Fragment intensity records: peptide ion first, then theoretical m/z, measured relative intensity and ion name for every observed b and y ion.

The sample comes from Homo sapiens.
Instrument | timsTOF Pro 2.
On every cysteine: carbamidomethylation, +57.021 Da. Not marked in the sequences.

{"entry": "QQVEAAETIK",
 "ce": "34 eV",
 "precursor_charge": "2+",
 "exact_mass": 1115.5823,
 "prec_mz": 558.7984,
 "msms": [[361.2445,529,"y3"],[485.2354,999,"b4"],[556.2726,450,"b5"],[561.3243,215,"y5"],[632.3614,705,"y6"],[756.3522,500,"b7"],[761.4039,578,"y7"],[857.4000,353,"b8"],[860.4724,979,"y8"]]}

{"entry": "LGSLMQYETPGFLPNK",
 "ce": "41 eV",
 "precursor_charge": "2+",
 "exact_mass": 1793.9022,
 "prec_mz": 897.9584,
 "msms": [[258.1448,376,"b3"],[261.1557,983,"y2"],[358.2085,448,"y3"],[371.2289,679,"b4"],[471.2926,999,"y4"],[502.2694,400,"b5"],[630.3279,576,"b6"],[772.4352,735,"y7"],[793.3913,543,"b7"],[873.4829,671,"y8"],[922.4339,480,"b8"],[1002.5255,384,"y9"],[1023.4816,184,"b9"],[1165.5887,543,"y10"],[1177.5558,471,"b11"],[1293.6473,296,"y11"],[1324.6241,72,"b12"],[1437.7083,416,"b13"]]}

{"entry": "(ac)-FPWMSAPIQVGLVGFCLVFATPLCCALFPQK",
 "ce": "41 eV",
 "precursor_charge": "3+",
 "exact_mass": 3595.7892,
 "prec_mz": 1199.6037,
 "msms": [[1114.5569,981,"y19++"],[1171.0989,513,"y20++"],[1199.5918,999,"b10"],[1199.6096,796,"y21++"]]}

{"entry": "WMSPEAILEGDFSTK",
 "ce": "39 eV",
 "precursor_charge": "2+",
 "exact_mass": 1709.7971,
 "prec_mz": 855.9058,
 "msms": [[318.1271,758,"b2"],[335.1925,340,"y3"],[405.1591,751,"b3"],[482.2609,390,"y4"],[597.2878,340,"y5"],[631.2545,354,"b5"],[654.3093,64,"y6"],[702.2916,198,"b6"],[783.3519,581,"y7"],[815.3756,205,"b7"],[896.4360,999,"y8"],[928.4597,418,"b8"],[1009.5201,354,"y9"],[1057.5023,383,"b9"],[1080.5571,595,"y10"],[1209.5997,92,"y11"],[1229.5507,64,"b11"],[1306.6525,298,"y12"],[1393.6846,347,"y13"],[1463.6511,128,"b13"]]}

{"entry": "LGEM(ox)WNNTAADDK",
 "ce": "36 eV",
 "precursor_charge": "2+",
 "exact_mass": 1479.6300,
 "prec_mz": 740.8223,
 "msms": [[262.1397,999,"y2"],[300.1554,312,"b3"],[377.1667,375,"y3"],[447.1908,381,"b4"],[448.2038,618,"y4"],[519.2409,395,"y5"],[620.2886,326,"y6"],[633.2701,236,"b5"],[734.3315,416,"y7"],[747.3130,354,"b6"],[848.3745,416,"y8"],[861.3560,375,"b7"],[1034.4537,326,"y9"],[1181.4891,291,"y10"],[1367.5532,62,"y12"]]}

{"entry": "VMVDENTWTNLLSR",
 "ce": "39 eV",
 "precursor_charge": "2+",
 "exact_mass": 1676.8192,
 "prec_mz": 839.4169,
 "msms": [[231.1162,999,"b2"],[262.1510,608,"y2"],[330.1846,494,"b3"],[375.2350,917,"y3"],[445.2115,546,"b4"],[488.3191,505,"y4"],[574.2542,700,"b5"],[602.3621,598,"y5"],[688.2971,752,"b6"],[703.4097,844,"y6"],[789.3447,278,"b7"],[889.4890,227,"y7"],[975.4241,391,"b8"],[990.5367,546,"y8"],[1104.5796,711,"y9"],[1233.6222,639,"y10"],[1348.6492,247,"y11"],[1447.7175,876,"y12"]]}

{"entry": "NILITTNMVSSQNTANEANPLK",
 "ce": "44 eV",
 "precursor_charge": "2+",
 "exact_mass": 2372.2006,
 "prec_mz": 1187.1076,
 "msms": [[341.2183,710,"b3"],[357.2496,447,"y3"],[454.3024,230,"b4"],[471.2926,368,"y4"],[542.3297,999,"y5"],[555.3501,72,"b5"],[656.3978,335,"b6"],[671.3723,545,"y6"],[770.4407,322,"b7"],[785.4152,322,"y7"],[901.4811,355,"b8"],[957.5000,348,"y9"],[1000.5496,309,"b9"],[1087.5817,177,"b10"],[1174.6136,223,"b11"],[1199.6014,296,"y11"],[1286.6335,302,"y12"],[1373.6655,335,"y13"]]}

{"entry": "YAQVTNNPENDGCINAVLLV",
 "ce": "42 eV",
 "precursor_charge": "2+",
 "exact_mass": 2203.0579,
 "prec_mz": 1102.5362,
 "msms": [[363.1663,188,"b3"],[443.3228,999,"y4"],[628.4028,870,"y6"],[791.3682,89,"b7"],[1131.5065,208,"b10"],[1187.6089,346,"y11"],[1246.5334,465,"b11"],[1413.7042,99,"y13"],[1641.7900,188,"y15"]]}

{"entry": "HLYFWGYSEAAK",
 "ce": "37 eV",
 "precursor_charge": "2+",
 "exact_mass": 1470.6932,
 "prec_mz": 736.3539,
 "msms": [[251.1503,785,"b2"],[414.2136,373,"b3"],[418.2296,428,"y4"],[505.2617,293,"y5"],[561.2820,182,"b4"],[668.3250,79,"y6"],[725.3464,214,"y7"],[911.4258,491,"y8"],[967.4461,79,"b7"],[1058.4941,396,"y9"],[1183.5208,190,"b9"],[1221.5575,999,"y10"],[1325.5950,959,"b11"],[1334.6416,341,"y11"]]}

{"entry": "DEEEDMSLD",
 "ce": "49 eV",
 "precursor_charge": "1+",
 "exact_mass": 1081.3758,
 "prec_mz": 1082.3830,
 "msms": [[247.1288,433,"y2"],[334.1609,300,"y3"],[374.1194,650,"b3"],[465.2014,761,"y4"],[503.1620,356,"b4"],[580.2283,377,"y5"],[618.1890,999,"b5"],[709.2709,224,"y6"],[749.2294,587,"b6"],[836.2615,517,"b7"],[838.3135,433,"y7"],[949.3455,251,"b8"]]}

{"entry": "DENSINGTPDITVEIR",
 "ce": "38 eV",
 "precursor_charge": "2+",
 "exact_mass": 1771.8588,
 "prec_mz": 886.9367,
 "msms": [[446.1518,828,"b4"],[559.2358,628,"b5"],[617.3617,599,"y5"],[673.2787,380,"b6"],[730.3002,466,"b7"],[831.3479,495,"b8"],[845.4727,342,"y7"],[942.5255,999,"y8"],[1043.5731,219,"y9"],[1100.5946,419,"y10"],[1214.6376,400,"y11"]]}

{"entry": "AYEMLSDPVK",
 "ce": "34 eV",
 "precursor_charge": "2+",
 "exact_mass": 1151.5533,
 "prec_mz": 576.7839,
 "msms": [[235.1077,759,"b2"],[343.2340,657,"y3"],[364.1503,490,"b3"],[458.2609,620,"y4"],[545.2930,805,"y5"],[608.2748,906,"b5"],[658.3770,999,"y6"],[789.4175,416,"y7"],[918.4601,888,"y8"]]}

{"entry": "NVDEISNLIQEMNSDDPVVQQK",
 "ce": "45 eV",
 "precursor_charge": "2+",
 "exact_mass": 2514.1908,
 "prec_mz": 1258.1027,
 "msms": [[403.2299,755,"y3"],[458.1881,555,"b4"],[502.2984,721,"y4"],[571.2722,633,"b5"],[601.3668,999,"y5"],[658.3043,744,"b6"],[698.4196,821,"y6"],[772.3472,555,"b7"],[813.4465,433,"y7"],[885.4312,621,"b8"],[928.4734,633,"y8"],[998.5153,322,"b9"],[1015.5055,522,"y9"],[1126.5739,500,"b10"],[1129.5483,666,"y10"],[1255.6165,744,"b11"],[1260.5889,866,"y11"],[1386.6570,266,"b12"],[1517.6901,166,"y13"]]}